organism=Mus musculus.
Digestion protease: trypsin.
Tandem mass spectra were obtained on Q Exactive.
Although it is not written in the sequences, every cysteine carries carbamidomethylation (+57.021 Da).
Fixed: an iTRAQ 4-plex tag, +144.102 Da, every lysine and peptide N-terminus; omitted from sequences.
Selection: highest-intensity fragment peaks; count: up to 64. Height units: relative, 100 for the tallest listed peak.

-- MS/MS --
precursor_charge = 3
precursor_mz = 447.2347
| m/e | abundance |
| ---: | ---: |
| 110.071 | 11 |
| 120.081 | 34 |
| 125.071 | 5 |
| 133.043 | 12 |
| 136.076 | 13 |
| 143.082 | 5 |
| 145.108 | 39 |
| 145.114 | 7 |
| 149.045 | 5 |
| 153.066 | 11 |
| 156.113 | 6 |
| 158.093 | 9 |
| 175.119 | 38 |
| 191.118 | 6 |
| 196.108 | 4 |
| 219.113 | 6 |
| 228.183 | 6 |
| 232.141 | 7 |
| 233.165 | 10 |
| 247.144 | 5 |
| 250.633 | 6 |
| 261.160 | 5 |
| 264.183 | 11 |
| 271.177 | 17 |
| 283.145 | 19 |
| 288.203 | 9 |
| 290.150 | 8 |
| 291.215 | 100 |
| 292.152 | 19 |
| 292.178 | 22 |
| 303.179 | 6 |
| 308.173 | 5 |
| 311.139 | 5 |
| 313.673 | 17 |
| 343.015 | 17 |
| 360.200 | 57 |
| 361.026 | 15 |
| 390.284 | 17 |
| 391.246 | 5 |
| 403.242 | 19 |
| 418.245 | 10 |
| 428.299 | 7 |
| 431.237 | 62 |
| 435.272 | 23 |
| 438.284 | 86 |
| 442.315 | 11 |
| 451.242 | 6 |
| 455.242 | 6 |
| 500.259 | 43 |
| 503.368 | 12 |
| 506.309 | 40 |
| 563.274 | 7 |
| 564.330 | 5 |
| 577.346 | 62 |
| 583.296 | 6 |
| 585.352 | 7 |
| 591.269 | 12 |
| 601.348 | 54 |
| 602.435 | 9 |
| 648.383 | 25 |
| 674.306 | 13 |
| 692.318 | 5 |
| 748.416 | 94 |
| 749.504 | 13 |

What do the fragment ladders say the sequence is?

Precursor: m/z 447.2347; charge: 3+; neutral mass: 1338.682 Da.

y ladder as read from the C-terminus, with water plus a proton (19.018) as the base:
y1 175.119: +156.101 = R
y2 288.203: +113.084 = L/I
y3 435.272: +147.069 = F
y4 506.309: +71.037 = A
y5 577.346: +71.037 = A
y6 648.383: +71.037 = A
Whole peptide (MH+) minus the last y ion: 691.31 = an unassigned stretch

b ladder, starting at 1.007 for a proton, read from the N-terminus:
b1 232.141: +231.134 = S with the terminal +144.10
b2 303.179: +71.038 = A
b3 360.200: +57.021 = G
b4 431.237: +71.037 = A
b5 591.269: +160.032 = C(+57.02)
b6 692.318: +101.049 = T

The peptide matched here is SAGACTAAAFLR; its mass is calculated as 1338.684 Da. The mass differences alone cannot distinguish L from I.

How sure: near certain, 99%
Fragment annotation:
120.081: imm. F
133.043: imm. C(cam)
145.108: whole tag
158.093: y1-NH3
175.119: y1
232.141: b1
271.177: y2-NH3
288.203: y2
290.150: int AAF
303.179: b2
360.200: b3
403.242: a4
418.245: y3-NH3
431.237: b4
435.272: y3
506.309: y4
563.274: a5
577.346: y5
591.269: b5
648.383: y6
674.306: b6-H2O
692.318: b6